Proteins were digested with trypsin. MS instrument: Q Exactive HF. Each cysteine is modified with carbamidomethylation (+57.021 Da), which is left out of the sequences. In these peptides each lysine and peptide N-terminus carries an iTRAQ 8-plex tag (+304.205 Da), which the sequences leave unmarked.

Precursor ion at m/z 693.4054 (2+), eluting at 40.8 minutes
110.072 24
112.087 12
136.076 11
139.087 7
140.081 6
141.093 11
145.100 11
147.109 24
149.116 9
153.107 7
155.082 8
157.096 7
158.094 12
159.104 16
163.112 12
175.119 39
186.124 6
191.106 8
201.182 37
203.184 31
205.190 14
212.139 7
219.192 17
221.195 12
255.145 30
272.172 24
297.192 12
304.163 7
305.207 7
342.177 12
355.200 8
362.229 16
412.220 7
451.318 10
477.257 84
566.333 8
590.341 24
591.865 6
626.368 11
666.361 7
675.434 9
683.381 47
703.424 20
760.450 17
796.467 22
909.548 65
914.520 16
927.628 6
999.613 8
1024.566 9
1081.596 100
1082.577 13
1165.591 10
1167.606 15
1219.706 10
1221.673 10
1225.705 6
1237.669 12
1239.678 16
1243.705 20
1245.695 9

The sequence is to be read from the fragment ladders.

From precursor m/z 693.4054 and charge 2+, the neutral mass comes to 1384.796 Da.

Series: y; read from: C-terminus; start: water plus a proton (19.018):
y1 175.119: +156.101 = R
y2 272.172: +97.053 = P
y 626.368: +354.196 = a stretch of undetermined residues
y 683.381: +57.013 = G
y 796.467: +113.086 = L/I
y 909.548: +113.081 = L/I
y 1024.566: +115.018 = D
Subtract the last y ion from the whole peptide (MH+): 361.24 = G with the terminal +304.21

b-ion ladder, read starting at the N-terminus, from a single proton (1.007):
b1 362.229: +361.222 = G with the terminal +304.21
b2 477.257: +115.028 = D
b3 590.341: +113.084 = L/I
b4 703.424: +113.083 = L/I
b5 760.450: +57.026 = G
b7 914.520: +154.070 = maybe G + P; order not shown

Between the cleavages of b 914.520 and y 272.172, by the precursor mass: 200.12 = maybe L/I + S, or T + V; order not shown

What the steps support is GDLLG<gap 154.070><gap 200.12>PR; they leave the rest open. I and L are not distinguished.

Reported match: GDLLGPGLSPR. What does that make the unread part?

154.070: PG, 154.074 by calculation
200.12: LS, 200.116 by calculation
Peptide mass: 1384.798 Da (calculated).

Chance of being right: 0.99
Labelled peaks:
112.087  Imm-R-NH3
155.082  internal-GP
158.094  y1-NH3
175.119  y1
255.145  y2-NH3
272.172  y2
342.177  y3-NH3
362.229  b1
477.257  b2
590.341  b3
626.368  y6
666.361  y7-NH3
675.434  a4
683.381  y7
703.424  b4
760.450  b5
796.467  y8
909.548  y9
914.520  b7
1024.566  y10